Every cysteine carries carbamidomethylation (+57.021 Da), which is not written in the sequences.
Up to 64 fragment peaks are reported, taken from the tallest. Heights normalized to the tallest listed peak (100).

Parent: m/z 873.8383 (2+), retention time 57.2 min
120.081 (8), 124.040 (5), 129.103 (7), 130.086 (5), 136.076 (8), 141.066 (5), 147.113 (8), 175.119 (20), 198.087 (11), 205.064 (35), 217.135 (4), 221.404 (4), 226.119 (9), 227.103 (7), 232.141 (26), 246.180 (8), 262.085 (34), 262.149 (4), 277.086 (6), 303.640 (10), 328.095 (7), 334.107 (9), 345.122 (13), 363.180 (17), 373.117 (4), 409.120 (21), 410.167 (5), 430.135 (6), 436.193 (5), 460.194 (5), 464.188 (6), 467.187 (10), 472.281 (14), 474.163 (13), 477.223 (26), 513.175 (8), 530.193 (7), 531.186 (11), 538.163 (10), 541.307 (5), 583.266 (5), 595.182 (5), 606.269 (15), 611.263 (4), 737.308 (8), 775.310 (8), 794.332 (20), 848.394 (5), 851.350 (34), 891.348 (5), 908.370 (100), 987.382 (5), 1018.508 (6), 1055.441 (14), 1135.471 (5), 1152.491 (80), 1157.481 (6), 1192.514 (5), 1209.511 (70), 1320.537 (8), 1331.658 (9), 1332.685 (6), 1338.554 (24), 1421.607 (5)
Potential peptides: {"M[+15.9949]GGM[+15.9949]EGPFGGGMENMGR": "99%"}
PTMs: oxidation on M1 and oxidation on M4 | Elemental formula: C68H107N21O25S4 | Calculated mass: 1745.6630 Da | Precursor mass error: -0.5 ppm | Intensity explained: 76% | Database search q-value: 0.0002
Assigned peaks:
908.370,y9
1152.491,y11
1209.511,y12
205.064,b2
262.085,b3
851.350,y8
232.141,y2
477.223,y4
1338.554,y13
409.120,b4
175.119,y1
794.332,y7
363.180,y3
606.269,y5
1055.441,y10
345.122,b4-CH4SO
474.163,b5-CH4SO
198.087,b3-CH4SO
531.186,b6-CH4SO
538.163,b5
334.107,int(GM[+15.9949]E)
120.081,imm(F)
737.308,y6
1320.537,y13-H2O
775.310,b8-CH4SO
277.086,int(M[+15.9949]E)
891.348,y9-NH3
595.182,b6
1135.471,y11-NH3
141.066,b2-CH4SO
460.194,y4-NH3

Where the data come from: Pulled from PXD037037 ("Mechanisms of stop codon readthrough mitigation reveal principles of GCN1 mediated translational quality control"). Organisms in this study: Caenorhabditis elegans and Homo sapiens. enzyme=trypsin. Setup: Q Exactive HF, HCD.